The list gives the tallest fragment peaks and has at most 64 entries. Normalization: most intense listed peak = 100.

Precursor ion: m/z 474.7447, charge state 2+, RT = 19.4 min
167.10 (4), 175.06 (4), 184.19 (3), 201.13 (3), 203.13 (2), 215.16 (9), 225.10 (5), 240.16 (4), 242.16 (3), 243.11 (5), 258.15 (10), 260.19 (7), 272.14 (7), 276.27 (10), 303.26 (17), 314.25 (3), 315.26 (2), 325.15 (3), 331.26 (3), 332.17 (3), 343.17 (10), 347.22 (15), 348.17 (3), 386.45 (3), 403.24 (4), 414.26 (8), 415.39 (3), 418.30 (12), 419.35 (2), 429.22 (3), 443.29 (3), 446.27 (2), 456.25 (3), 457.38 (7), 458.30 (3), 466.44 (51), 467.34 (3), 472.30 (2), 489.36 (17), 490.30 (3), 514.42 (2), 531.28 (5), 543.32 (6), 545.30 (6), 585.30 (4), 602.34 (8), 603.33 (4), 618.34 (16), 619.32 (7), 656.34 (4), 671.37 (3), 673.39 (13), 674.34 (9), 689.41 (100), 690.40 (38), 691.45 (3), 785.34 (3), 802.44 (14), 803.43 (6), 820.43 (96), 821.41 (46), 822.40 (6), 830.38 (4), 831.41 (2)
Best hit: KMAEAAAEK
Posterior probability: 99%
Not ruled out: none found
Theoretical neutral mass: 947.4746 Da; Error: +0.2 ppm; Intensity explained: 71%; Bond coverage: 8 of 8; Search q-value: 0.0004; Neutral mass: 947.475 Da
Marked peaks: 242.16 b2-H2O, 243.11 b2-NH3, 258.15 y2-H2O, 260.19 b2, 276.27 y2, 303.26 a3, 314.25 b3-NH3, 331.26 b3, 347.22 y3, 418.30 y4, 419.35 y4 isotope, 443.29 b4-NH3, 472.30 y5-NH3, 489.36 y5, 490.30 y5 isotope, 531.28 b5, 585.30 b6-NH3, 602.34 b6, 603.33 b6 isotope, 618.34 y6, 619.32 y6 isotope, 656.34 b7-NH3, 671.37 y7-H2O, 673.39 b7, 689.41 y7, 690.40 y7 isotope, 785.34 b8-NH3, 802.44 b8, 820.43 y8, 821.41 y8 isotope

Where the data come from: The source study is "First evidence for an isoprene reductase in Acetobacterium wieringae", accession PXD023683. Conditions of this sample: organism: enrichment culture (Acetobacterium wieringae and Comamonas sp.); material: cells; medium: H2/bicarbonate minimal medium; treatment: no isoprene; time: 10 days. The digesting enzyme was trypsin. Which instrument and fragmentation? Orbitrap Fusion Lumos and HCD. Fragments were measured at unit resolution, so match them within 0.5 m/z.